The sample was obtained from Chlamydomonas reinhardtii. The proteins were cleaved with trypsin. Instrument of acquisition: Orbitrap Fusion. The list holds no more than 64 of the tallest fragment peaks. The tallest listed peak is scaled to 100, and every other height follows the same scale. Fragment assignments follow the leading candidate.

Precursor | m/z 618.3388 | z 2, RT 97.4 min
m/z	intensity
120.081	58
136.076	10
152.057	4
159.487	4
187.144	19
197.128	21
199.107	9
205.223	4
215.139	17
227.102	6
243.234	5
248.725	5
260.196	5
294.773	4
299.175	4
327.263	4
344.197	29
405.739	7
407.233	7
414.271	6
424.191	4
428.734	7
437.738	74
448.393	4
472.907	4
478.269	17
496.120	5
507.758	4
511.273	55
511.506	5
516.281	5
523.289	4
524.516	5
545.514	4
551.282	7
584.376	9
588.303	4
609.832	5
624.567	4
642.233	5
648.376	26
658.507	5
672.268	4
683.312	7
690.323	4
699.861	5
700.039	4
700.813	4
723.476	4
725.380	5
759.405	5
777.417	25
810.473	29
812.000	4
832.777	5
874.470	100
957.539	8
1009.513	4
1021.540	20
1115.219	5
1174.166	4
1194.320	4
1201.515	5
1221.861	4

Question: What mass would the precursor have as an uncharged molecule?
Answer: 1234.663 Da. Working: subtract the proton mass 1.00728 from the m/z, then multiply by 2.

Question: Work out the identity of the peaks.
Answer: 874.470 -> y8, 437.738 -> y8²⁺, 120.081 -> F immonium, 511.273 -> y9²⁺, 810.473 -> y8-CH4SO, 344.197 -> b3-H2O, 648.376 -> y6, 777.417 -> y7, 197.128 -> b2-H2O, 1021.540 -> y9, 187.144 -> a2, 478.269 -> y4, 215.139 -> b2, 199.107 -> internal PE-CO, 584.376 -> y6-CH4SO, 957.539 -> y9-CH4SO, 407.233 -> y3, 428.734 -> y8-H2O²⁺, 405.739 -> y8-CH4SO²⁺, 227.102 -> internal PE, 414.271 -> y4-CH4SO, 759.405 -> y7-H2O, 609.832 -> p-NH3²⁺, 260.196 -> y2, 588.303 -> b5

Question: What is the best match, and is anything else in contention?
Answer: LTFPEGIAM(ox)LK
Conf.: 0.99
Alternative assignments: n/a

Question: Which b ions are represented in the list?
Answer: b2 and b5.

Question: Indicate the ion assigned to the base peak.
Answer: Ion: y8. m/z: 874.470. Corresponds to the last 8 residues (PEGIAMLK), charge 1+.

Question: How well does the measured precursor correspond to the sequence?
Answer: m/z (calc) = 618.3388; error = -0.1 ppm.